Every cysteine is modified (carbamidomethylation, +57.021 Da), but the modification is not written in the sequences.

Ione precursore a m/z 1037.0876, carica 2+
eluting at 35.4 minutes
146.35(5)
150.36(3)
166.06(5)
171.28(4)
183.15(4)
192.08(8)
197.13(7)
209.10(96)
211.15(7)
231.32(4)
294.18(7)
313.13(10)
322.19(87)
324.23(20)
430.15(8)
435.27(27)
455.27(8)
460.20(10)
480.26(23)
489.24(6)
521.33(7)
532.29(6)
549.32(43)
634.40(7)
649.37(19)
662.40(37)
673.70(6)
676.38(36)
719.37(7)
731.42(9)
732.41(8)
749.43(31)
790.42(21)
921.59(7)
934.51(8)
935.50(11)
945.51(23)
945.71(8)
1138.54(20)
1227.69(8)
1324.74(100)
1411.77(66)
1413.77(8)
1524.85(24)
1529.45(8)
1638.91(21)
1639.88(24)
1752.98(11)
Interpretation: AHILNISPPLNLNPVWFK (99%)
Calculated monoisotopic mass: 2072.1571 Da | Error: +1.7 ppm | Taxon: Homo sapiens | Observed mass: 2072.161 Da
Peak identities: int PL-CO 183.15; int PV 197.13; b2 209.10; int PL 211.15; y2 294.18; b3 322.19; b4 435.27; y3 480.26; b5-NH3 532.29; b5 549.32; a6 634.40; int PPLNLN 649.37; b6 662.40; y5 676.38; b7-H2O 731.42; b7-NH3 732.41; b7 749.43; y6 790.42; y10 1227.69; y11 1324.74; y12 1411.77; y13 1524.85; y14 1638.91

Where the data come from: The sample was taken from Homo sapiens. Sample details: run type: fraction series; strain: Hep3B; material: cells; health: hepatocellular carcinoma; method: Q Exactive, data-dependent LC-MS/MS; fraction: fraction 22. Fragmentation = HCD.